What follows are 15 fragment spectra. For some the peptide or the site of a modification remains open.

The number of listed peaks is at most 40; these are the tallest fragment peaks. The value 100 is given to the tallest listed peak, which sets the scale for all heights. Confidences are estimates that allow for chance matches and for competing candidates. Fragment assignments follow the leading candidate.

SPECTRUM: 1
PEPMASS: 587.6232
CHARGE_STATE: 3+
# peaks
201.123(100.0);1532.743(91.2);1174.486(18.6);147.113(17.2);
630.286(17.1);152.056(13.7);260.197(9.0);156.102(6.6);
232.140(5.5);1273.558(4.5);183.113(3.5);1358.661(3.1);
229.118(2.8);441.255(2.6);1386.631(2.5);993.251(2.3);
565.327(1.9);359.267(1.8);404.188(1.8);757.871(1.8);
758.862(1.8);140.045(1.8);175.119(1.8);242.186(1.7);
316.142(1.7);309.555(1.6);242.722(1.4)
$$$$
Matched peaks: [(147.113, "y1"), (260.197, "y2"), (359.267, "y3"), (1532.743, "y13"), (229.118, "b2"), (1273.558, "b11"), (242.186, "y2-H2O"), (757.871, "y13-H2O++"), (201.123, "a2")]
First choice: DIGSDEEREEIEVLK
Probability: 0.90
Other contenders: nothing close
Calculated monoisotopic mass: 1759.8476 Da
Error: +0.1 ppm
Cleavages seen: 5 of 14
From protein: BUD13 homolog (bud-13, P30640)
Stretches of unproven order: D1-I2, G3-I11

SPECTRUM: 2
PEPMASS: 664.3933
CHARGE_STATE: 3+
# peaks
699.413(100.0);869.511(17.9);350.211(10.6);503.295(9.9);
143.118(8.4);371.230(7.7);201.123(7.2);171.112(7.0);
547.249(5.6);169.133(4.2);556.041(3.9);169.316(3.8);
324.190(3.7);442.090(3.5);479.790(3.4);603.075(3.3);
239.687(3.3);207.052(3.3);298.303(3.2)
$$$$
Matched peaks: [(503.295, "y5"), (699.413, "y7"), (350.211, "y7++"), (869.511, "y9"), (171.112, "b2"), (371.230, "b4"), (143.118, "a2"), (201.123, "internal VT")]
First choice: GIVTPTAIQIQGIPVALSGR
Probability: 0.90
Other contenders: nothing close
Calculated monoisotopic mass: 1990.1575 Da
Error: +0.3 ppm
Cleavages seen: 5 of 19
From protein: RNA helicase (sacy-1, Q9N5K1)
Stretches of unproven order: G1-I2, V3-T4, P5-Q11, G12-I13, P14-V15, A16-R20

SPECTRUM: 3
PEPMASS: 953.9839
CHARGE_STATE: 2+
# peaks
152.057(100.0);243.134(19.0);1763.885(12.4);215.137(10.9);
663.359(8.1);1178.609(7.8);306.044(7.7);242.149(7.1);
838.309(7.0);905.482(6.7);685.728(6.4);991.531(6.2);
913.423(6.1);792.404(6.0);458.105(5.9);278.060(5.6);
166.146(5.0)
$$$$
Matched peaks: [(663.359, "y7"), (792.404, "y8"), (905.482, "y9"), (1178.609, "y11"), (243.134, "b2"), (215.137, "a2")]
First choice: EIIQNMSWIESISGATK
Probability: 0.90
Other contenders: nothing close
Calculated monoisotopic mass: 1905.9506 Da
Error: +1.4 ppm
Cleavages seen: 5 of 16
From protein: THO complex subunit 2 (thoc-2, Q18033)
Stretches of unproven order: E1-I2, I3-M6, S7-W8, S11-K17

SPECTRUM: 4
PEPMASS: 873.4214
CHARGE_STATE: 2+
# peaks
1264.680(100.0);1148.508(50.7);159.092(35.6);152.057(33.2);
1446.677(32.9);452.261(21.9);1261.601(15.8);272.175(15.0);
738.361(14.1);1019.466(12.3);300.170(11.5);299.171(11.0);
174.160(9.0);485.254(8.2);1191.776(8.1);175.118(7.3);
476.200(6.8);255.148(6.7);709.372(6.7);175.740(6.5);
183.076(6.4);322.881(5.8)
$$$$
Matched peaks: [(175.118, "y1"), (1019.466, "y8"), (1148.508, "y9"), (1261.601, "y10"), (1446.677, "y12"), (300.170, "b2"), (485.254, "b4"), (709.372, "b6-H2O"), (272.175, "a2"), (299.171, "internal LNA"), (159.092, "Imm-W")]
First choice: WLNAIEEDIEQTER
Probability: 0.90
Other contenders: nothing close
Calculated monoisotopic mass: 1744.8268 Da
Error: +0.8 ppm
Cleavages seen: 5 of 13
From protein: Nuclear anchorage protein 1 (anc-1, Q9N4M4)
Stretches of unproven order: W1-L2, N3-A4, E7-E13

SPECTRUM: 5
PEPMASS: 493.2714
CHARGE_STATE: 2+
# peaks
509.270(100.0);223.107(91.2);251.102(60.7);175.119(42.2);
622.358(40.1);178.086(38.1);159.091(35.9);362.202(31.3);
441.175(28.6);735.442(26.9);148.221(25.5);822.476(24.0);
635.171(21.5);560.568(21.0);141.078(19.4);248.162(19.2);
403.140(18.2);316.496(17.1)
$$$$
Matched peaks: [(248.162, "y2"), (362.202, "y3"), (509.270, "y4"), (622.358, "y5"), (735.442, "y6"), (822.476, "y7"), (251.102, "b2"), (223.107, "a2")]
First choice: YSLIFNTK
Probability: 0.99
Other contenders: nothing close
Calculated monoisotopic mass: 984.5280 Da
Error: +0.2 ppm
Cleavages seen: 6 of 7
From protein: Piwi-like protein (sago-1, A0A0T7CIX3)
Stretches of unproven order: T7-K8

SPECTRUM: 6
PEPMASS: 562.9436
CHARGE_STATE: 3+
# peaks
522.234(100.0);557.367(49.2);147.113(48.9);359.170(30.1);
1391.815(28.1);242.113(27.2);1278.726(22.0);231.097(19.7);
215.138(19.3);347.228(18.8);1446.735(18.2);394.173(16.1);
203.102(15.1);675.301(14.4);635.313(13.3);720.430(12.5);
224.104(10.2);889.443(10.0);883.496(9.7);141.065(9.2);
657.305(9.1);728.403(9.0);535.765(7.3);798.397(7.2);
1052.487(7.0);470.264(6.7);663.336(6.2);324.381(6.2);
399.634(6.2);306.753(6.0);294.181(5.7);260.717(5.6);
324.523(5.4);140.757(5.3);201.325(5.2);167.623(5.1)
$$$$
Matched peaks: [(147.113, "y1"), (394.173, "y3"), (522.234, "y5"), (635.313, "y6"), (798.397, "y7"), (889.443, "b8"), (1052.487, "b9"), (224.104, "y4-H2O++"), (231.097, "b4-H2O++"), (675.301, "b6-H2O"), (215.138, "internal TL")]
First choice: EPHDTLPVYIGASC(cam)K
Probability: 0.90
Other contenders: nothing close
Calculated monoisotopic mass: 1685.8083 Da
Error: +0.4 ppm
Cleavages seen: 5 of 14
From protein: FERM domain-containing protein (frm-4, H2KYZ7)
Stretches of unproven order: E1-V8, G11-A12, S13-C14

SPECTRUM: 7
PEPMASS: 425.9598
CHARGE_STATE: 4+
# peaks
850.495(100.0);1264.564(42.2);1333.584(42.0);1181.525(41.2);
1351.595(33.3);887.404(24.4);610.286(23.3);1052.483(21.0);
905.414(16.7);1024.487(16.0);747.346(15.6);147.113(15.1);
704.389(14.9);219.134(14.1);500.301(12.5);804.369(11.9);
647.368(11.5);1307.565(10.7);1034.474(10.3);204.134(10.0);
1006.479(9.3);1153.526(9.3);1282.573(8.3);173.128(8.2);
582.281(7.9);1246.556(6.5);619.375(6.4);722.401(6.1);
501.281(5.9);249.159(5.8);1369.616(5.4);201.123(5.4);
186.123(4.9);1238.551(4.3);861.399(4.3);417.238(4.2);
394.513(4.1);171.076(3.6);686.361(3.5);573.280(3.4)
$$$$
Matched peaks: [(219.134, "y2"), (610.286, "b5"), (747.346, "b6"), (804.369, "b7"), (905.414, "b8"), (1052.483, "b9"), (1181.525, "b10"), (394.513, "b10+++"), (1282.573, "b11"), (1369.616, "b12"), (201.123, "y2-H2O"), (887.404, "b8-H2O"), (1034.474, "b9-H2O"), (1264.564, "b11-H2O"), (1351.595, "b12-H2O"), (1024.487, "a9"), (1153.526, "a10")]
First choice: RVGC(cam)HHGTFETSLTV
Probability: 0.99
Other contenders: nothing close
Calculated monoisotopic mass: 1699.8100 Da
Error: +0.0 ppm
Cleavages seen: 9 of 14
From protein: Conserved secreted protein (stha-3, Q9XWS6)
Stretches of unproven order: R1-H5, T14-V15

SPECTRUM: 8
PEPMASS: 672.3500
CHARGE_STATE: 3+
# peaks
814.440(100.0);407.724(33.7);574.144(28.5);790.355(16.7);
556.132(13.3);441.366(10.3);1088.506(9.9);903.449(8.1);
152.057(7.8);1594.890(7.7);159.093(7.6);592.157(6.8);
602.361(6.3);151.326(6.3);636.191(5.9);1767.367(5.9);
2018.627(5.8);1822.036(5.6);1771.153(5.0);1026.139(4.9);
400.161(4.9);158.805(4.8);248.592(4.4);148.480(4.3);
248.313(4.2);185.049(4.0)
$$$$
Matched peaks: [(602.361, "y5"), (814.440, "y7"), (407.724, "y7++"), (400.161, "b3"), (790.355, "b6"), (1088.506, "b9")]
First choice: DFHYNLLGQLPDNVTIR
Probability: 0.90
Other contenders: nothing close
Calculated monoisotopic mass: 2014.0272 Da
Error: +0.5 ppm
Cleavages seen: 5 of 16
From protein: Pre-mRNA-processing factor 39 (prp-39, Q22961)
Stretches of unproven order: D1-H3, Y4-L6, L7-Q9, P11-D12, N13-R17

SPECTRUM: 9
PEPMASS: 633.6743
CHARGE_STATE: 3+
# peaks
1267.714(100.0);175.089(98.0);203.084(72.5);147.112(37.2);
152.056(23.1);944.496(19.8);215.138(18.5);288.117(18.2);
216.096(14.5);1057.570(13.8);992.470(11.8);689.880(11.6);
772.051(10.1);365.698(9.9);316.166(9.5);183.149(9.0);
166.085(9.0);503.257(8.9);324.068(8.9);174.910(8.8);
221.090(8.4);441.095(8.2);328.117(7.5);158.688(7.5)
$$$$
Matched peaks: [(147.112, "y1"), (944.496, "y8"), (1057.570, "y9"), (1267.714, "y11"), (203.084, "b2"), (316.166, "b3"), (689.880, "y12-NH3++"), (175.089, "a2"), (215.138, "internal IT"), (216.096, "internal SQ")]
First choice: MAITSQPILMSHDTIIK
Probability: 0.90
Other contenders: nothing close
Calculated monoisotopic mass: 1898.0005 Da
Error: +0.3 ppm
Cleavages seen: 6 of 16
From protein: Mediator of RNA polymerase II transcription subunit 14 (rgr-1, Q03570)
Stretches of unproven order: M1-A2, T4-Q6, P7-I8, M10-I16

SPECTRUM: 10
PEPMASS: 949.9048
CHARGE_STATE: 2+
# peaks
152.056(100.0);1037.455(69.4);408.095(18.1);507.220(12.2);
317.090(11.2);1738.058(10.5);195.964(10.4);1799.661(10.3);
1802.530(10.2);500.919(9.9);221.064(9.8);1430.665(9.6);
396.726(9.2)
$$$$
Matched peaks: [(507.220, "y4"), (1037.455, "y9"), (408.095, "b3")]
First choice: SC(cam)C(cam)IQNVSNLDTC(cam)EAK
Probability: 0.60
Other contenders: nothing close

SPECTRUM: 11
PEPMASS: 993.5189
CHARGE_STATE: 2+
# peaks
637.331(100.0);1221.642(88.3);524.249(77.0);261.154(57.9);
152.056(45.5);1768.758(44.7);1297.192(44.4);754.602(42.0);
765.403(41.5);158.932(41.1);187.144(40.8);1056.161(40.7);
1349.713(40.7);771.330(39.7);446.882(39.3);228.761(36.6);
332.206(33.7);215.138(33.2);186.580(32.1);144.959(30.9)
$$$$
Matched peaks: [(261.154, "y2"), (1349.713, "y12"), (524.249, "b5"), (637.331, "b6"), (765.403, "b7"), (1221.642, "b12")]
First choice: (pyro)-QALNNLQATVNAYELVNK
Probability: 0.90
Other contenders: nothing close
Calculated monoisotopic mass: 1985.0218 Da
Error: +0.7 ppm
Cleavages seen: 5 of 17
From protein: Replication factor C subunit 2 (rfc-2, O44175)
Stretches of unproven order: Q1-N5, A8-A12, Y13-V16, N17-K18

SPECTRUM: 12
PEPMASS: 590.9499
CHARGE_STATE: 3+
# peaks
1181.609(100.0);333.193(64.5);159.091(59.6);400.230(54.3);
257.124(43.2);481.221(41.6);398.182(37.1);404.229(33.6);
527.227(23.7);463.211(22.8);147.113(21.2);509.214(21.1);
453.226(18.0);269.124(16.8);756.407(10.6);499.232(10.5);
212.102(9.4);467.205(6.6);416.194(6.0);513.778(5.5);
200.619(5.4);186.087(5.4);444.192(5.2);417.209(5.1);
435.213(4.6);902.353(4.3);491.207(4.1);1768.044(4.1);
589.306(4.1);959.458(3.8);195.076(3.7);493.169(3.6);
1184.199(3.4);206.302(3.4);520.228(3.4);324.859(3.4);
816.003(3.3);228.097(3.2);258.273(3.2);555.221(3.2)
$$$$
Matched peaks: [(400.230, "y4"), (200.619, "y4++"), (756.407, "y7"), (902.353, "b7")]
First choice: YSYMEEVIENIPGAR
Probability: 0.60
Other contenders: nothing close

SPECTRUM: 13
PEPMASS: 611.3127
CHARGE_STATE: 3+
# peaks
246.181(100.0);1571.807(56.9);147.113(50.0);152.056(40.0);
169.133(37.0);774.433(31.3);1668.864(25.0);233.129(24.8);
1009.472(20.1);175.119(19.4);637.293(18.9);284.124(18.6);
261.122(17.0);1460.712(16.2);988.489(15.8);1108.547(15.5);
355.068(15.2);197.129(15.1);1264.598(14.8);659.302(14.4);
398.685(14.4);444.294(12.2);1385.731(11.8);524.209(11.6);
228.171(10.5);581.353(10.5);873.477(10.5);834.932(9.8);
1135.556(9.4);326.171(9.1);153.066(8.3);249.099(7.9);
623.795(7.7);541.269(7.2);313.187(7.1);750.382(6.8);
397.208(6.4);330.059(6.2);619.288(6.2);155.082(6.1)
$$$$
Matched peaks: [(147.113, "y1"), (246.181, "y2"), (774.433, "y7"), (1385.731, "y12"), (1571.807, "y14"), (1668.864, "y15"), (834.932, "y15++"), (261.122, "b2"), (228.171, "y2-H2O"), (233.129, "a2"), (155.082, "internal PG"), (284.124, "internal PGE"), (313.187, "internal VNV"), (397.208, "internal PGEI"), (659.302, "internal PGEIFD")]
First choice: YPGEIFDHVNVVTDVK
Probability: 0.90
Other contenders: nothing close
Calculated monoisotopic mass: 1830.9152 Da
Error: +0.6 ppm
Cleavages seen: 6 of 15
From protein: DFDF domain-containing protein (edc-3, Q21740)
Stretches of unproven order: G3-E4, I5-V9, N10-D14

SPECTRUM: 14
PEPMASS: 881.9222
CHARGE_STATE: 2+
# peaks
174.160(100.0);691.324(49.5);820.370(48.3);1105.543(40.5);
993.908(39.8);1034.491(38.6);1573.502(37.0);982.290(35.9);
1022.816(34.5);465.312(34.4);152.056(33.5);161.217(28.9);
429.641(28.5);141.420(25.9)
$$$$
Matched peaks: [(691.324, "y6"), (820.370, "y7"), (1034.491, "y9"), (1105.543, "y10")]
First choice: VNESDLATLETDVNDK
Probability: 0.90
Other contenders: nothing close
Calculated monoisotopic mass: 1761.8269 Da
Error: +1.7 ppm
Cleavages seen: 4 of 15
From protein: Twitchin (unc-22, Q23551)
Stretches of unproven order: V1-L6, T8-L9, T11-K16

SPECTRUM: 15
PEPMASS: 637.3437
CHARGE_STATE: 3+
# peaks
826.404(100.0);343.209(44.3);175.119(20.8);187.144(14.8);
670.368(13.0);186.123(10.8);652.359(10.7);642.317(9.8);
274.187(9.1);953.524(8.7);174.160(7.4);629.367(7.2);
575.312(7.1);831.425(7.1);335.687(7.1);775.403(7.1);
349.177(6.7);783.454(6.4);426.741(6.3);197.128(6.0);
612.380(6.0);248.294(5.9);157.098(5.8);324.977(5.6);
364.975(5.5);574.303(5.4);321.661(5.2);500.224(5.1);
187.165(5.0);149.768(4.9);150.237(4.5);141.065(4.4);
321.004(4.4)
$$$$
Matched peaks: [(175.119, "y1"), (343.209, "y3"), (642.317, "y6"), (321.661, "y6++"), (826.404, "y8"), (670.368, "b6"), (335.687, "b6++"), (783.454, "b7"), (652.359, "b6-H2O"), (426.741, "b8-H2O++"), (953.524, "b9-H2O"), (775.403, "b15-H2O++")]
First choice: RMPAITLSTLPSPSDPAR
Probability: 0.90
Other contenders: nothing close
Calculated monoisotopic mass: 1909.0091 Da
Error: +0.1 ppm
Cleavages seen: 6 of 17
From protein: Nicalin (nra-2, A5JYX8)
Stretches of unproven order: R1-T6, S8-L10, P11-S12, P13-D15, P16-A17

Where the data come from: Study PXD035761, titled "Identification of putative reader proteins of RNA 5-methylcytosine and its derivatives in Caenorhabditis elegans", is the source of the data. Sample: Caenorhabditis elegans. Proteins were subjected to digestion with trypsin. These spectra were measured on Q Exactive. Peaks come from MaxQuant's processed lists, in which most multiply charged fragments are given as 1+.